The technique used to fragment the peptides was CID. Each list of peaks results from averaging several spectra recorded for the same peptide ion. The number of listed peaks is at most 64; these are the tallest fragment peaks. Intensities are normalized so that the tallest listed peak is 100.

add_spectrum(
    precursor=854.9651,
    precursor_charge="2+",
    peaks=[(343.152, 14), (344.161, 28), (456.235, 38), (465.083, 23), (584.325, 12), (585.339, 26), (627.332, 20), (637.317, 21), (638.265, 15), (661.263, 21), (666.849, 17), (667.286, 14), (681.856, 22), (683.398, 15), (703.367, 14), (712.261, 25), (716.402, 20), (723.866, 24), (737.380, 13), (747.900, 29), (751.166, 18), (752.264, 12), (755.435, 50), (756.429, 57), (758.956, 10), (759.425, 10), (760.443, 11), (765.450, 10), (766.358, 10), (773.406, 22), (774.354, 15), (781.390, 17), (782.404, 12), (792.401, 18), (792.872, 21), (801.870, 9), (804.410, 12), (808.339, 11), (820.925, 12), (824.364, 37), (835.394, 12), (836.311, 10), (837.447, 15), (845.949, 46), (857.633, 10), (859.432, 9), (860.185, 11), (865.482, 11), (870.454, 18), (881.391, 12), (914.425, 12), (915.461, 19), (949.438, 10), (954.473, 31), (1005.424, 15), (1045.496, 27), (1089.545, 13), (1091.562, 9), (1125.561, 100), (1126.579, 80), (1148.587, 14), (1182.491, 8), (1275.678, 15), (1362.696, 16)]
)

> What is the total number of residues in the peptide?
Number of residues: 16.

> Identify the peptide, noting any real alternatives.
VDQLKPGTN[+0.9840]GHTLTVK
Certainty: firm, 99%

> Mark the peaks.
755.435 (y7), 870.454 (y8), 1125.561 (y11), 627.332 (y12 2+), 747.900 (y14 2+), 343.152 (b3), 456.235 (b4), 584.325 (b5), 954.473 (b9), 1148.587 (b11), 1362.696 (b13), 681.856 (b13 2+), 723.866 (b14-NH3 2+), 773.406 (b15-NH3 2+), 845.949 (precursor-H2O 2+), 1126.579 (y11 13C)

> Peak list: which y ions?
y7, y8, y11, y12 and y14.

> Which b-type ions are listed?
b3, b4, b5, b9, b11 and b13.

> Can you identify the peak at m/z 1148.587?
The peak at m/z 1148.587 is the ion b11, which here means the first 11 residues (VDQLKPGTNGH), charge 1+.

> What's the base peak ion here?
m/z 1125.561 is due to y11, that is, the last 11 residues (PGTNGHTLTVK), charge 1+.